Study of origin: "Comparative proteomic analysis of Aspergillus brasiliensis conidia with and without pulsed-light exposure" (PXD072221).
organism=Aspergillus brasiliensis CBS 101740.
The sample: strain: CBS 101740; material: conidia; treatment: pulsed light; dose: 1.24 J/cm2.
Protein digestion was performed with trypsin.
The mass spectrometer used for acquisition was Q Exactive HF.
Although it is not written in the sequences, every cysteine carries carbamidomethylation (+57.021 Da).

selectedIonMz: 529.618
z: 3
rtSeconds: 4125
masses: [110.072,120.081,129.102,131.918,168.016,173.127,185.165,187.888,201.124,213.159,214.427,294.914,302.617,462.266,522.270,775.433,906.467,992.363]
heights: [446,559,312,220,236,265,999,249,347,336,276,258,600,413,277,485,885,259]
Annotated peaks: a2 = 185.165, y8 = 906.467, y7 = 775.433, imm. H = 110.072, y4 = 462.266, internal IS = 201.124, b2 = 213.159, y9^2 = 522.270, internal IS-28 = 173.127
Best match: VISLMHMVVDTVSR (probable)
Elemental formula: C68H119N19O20S2 | Theoretical neutral mass: 1585.8320 Da | Share of listed intensity explained: 60% | Taxon: Aspergillus brasiliensis | Observed mass: 1585.832 Da